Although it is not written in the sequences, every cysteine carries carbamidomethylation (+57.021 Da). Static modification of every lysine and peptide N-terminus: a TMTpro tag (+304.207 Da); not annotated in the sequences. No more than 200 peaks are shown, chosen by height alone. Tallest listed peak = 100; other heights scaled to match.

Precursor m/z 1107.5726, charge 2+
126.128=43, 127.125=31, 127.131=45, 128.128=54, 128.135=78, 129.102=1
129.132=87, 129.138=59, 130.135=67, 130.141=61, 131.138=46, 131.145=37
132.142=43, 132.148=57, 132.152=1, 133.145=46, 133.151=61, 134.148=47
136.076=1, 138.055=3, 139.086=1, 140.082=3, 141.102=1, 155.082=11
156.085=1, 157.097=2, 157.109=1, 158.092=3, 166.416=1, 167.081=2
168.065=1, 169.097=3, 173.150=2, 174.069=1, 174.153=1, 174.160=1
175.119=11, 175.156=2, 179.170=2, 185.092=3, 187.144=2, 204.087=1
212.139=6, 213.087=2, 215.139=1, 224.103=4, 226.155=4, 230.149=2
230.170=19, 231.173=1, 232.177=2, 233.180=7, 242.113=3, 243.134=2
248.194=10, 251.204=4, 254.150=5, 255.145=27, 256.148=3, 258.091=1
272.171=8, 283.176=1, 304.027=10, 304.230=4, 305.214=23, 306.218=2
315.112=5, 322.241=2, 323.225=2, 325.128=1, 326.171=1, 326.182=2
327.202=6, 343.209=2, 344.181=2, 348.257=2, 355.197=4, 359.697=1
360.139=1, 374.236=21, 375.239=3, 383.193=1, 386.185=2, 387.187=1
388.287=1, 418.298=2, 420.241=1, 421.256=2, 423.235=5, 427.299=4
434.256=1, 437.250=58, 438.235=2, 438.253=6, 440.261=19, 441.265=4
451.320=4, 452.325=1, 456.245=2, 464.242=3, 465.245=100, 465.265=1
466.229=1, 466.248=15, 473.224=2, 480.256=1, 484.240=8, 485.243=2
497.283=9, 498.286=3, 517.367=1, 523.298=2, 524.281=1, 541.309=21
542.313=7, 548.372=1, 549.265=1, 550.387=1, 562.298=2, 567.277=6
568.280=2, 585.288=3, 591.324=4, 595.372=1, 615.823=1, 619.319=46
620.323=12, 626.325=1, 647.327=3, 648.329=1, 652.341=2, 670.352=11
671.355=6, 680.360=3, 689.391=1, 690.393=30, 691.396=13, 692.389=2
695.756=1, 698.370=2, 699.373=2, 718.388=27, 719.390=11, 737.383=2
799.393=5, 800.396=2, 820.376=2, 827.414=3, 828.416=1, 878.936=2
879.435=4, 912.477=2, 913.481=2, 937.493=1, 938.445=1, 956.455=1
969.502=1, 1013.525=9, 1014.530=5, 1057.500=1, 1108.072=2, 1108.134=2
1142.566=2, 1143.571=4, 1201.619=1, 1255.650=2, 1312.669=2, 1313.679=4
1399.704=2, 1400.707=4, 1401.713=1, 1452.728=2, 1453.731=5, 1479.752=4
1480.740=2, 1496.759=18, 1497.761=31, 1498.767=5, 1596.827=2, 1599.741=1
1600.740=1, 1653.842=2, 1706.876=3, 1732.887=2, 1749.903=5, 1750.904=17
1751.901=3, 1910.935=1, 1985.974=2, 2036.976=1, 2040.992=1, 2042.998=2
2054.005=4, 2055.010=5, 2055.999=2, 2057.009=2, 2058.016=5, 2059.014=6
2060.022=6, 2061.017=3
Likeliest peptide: CPGVPSGLETLEETPAPR
Match confidence: confident
Mods: only the fixed ones | Elemental formula: C89[13C]7H157N23[15N]2O32S | Error: -0.7 ppm | Intensity explained: 82% | Backbone bonds with an ion: 17 of 17 | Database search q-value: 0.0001 | Taxon: Rattus norvegicus | Precursor neutral mass: 2213.131 Da | Order not shown by the fragments: none
Fragment ions:
tag reporter: 126.128
tag reporter: 127.125
tag reporter: 127.131
tag reporter: 128.128
tag reporter: 128.135
int. GV-CO: 129.102
tag reporter: 129.132
tag reporter: 129.138
tag reporter: 130.135
tag reporter: 130.141
tag reporter: 131.138
tag reporter: 131.145
tag reporter: 132.142
tag reporter: 132.148
tag reporter: 132.152
tag reporter: 133.145
tag reporter: 133.151
tag reporter: 134.148
int. PA-CO: 141.102
int. PG: 155.082
int. PG M+1: 156.085
int. GV: 157.097
y(1)-H2O: 157.109
y(1)-NH3: 158.092
int. PS-H2O: 167.081
int. PA: 169.097
y(1): 175.119
int. PS: 185.092
int. TL-CO: 187.144
int. TL: 215.139
int. PSG-H2O: 224.103
int. PSG: 242.113
int. LE: 243.134
int. PGV: 254.150
y(2)-NH3: 255.145
y(2)-NH3 M+1: 256.148
y(2): 272.171
cleaved tag: 305.214
cleaved tag M+1: 306.218
int. LET-H2O: 326.171
y(3)-NH3: 326.182
y(3): 343.209
int. LET: 344.181
int. PSGL: 355.197
int. EET: 360.139
int. SGLE: 387.187
y(4)-NH3: 423.235
a(1): 437.250
int. PGVPS: 438.235
a(1) M+1: 438.253
y(4): 440.261
y(4) M+1: 441.265
b(1): 465.245
b(1) M+1: 466.248
int. ETLE: 473.224
int. PSGLE: 484.240
int. PSGLE M+1: 485.243
y(5)-H2O: 523.298
y(5)-NH3: 524.281
y(5): 541.309
y(5) M+1: 542.313
b(2): 562.298
int. PSGLET: 585.288
a(3): 591.324
b(3): 619.319
b(3) M+1: 620.323
y(6)-H2O: 652.341
y(6): 670.352
y(6) M+1: 671.355
a(4): 690.393
a(4) M+1: 691.396
b(4): 718.388
b(4) M+1: 719.390
y(7): 799.393
y(7) M+1: 800.396
y(8): 912.477
y(8) M+1: 913.481
y(9): 1013.525
y(9) M+1: 1014.530
y(10): 1142.566
b(9): 1201.619
y(11): 1255.650
y(12): 1312.669
y(13): 1399.704
y(13) M+1: 1400.707
y(13) M+2: 1401.713
y(14): 1496.759
y(14) M+1: 1497.761
y(14) M+2: 1498.767
y(17)-NH3: 1732.887
y(17): 1749.903

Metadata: The sample originates from Rattus norvegicus. Conditions of this sample: strain: Wistar (RjHan:WI), male; material: liver; fraction: 2. Digestion was done with trypsin. Which instrument and fragmentation? Q Exactive HF and HCD.